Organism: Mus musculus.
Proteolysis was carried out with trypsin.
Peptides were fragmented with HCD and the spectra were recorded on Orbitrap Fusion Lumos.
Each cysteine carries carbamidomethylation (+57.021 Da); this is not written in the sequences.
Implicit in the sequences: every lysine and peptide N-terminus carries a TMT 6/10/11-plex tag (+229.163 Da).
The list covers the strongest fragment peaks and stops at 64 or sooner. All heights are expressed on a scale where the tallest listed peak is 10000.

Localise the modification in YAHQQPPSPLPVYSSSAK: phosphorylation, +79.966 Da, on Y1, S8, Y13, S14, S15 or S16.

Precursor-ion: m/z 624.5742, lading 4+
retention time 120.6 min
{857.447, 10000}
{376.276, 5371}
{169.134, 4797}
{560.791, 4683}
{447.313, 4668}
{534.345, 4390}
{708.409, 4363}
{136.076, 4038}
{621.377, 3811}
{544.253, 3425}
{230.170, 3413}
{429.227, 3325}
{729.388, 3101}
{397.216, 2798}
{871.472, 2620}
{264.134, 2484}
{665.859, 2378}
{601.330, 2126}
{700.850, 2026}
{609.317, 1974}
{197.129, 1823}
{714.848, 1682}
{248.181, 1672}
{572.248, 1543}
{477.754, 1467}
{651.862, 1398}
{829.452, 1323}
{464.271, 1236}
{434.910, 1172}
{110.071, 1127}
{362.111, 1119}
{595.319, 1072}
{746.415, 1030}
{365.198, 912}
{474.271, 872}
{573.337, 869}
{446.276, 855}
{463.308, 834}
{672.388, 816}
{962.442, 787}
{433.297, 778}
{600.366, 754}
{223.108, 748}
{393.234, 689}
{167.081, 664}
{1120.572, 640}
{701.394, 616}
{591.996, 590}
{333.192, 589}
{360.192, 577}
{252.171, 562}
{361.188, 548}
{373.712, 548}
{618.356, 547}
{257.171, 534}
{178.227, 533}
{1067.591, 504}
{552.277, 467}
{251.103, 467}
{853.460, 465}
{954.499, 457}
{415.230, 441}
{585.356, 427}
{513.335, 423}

The site turns out to be S8: YAHQQPPS[Phospho]PLPVYSSSAK. The assignment to S8 agrees with b10^2+ at 714.848, y6 at 871.472 and y8 at 1067.591, while the assignment to Y13 does not. y5 at 708.409, b10^2+ at 714.848 and y6 at 871.472: consistent with S8, not with S14. ion(s): b5^2+ at 429.227, b4 at 729.388 and b5 at 857.447 | fits: S8 | does not fit: Y1.

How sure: 99%
Peak labels: 376.276 [y1]; 447.313 [y2]; 534.345 [y3]; 621.377 [y4]; 708.409 [y5]; 871.472 [y6]; 1067.591 [y8]; 393.234 [b1]; 464.271 [b2]; 601.330 [b3]; 729.388 [b4]; 365.198 [b4^2+]; 857.447 [b5]; 429.227 [b5^2+]; 954.499 [b6]; 477.754 [b6^2+]; 714.848 [b10^2+]; 853.460 [y6-H2O]; 1120.572 [b8-H3PO4]; 560.791 [b8-H3PO4^2+]; 609.317 [b9-H3PO4^2+]; 665.859 [b10-H3PO4^2+]; 573.337 [a3]; 701.394 [a4]; 829.452 [a5]; 169.134 [internal-PV-CO]; 197.129 [internal-PV]; 223.108 [internal-YS-CO]; 251.103 [internal-YS]; 360.192 [internal-PVY]; 362.111 [internal-PPS[Phospho]]; 572.248 [internal-PPS[Phospho]PL]; 110.071 [immonium H]; 136.076 [immonium Y]; 230.170 [intact tag]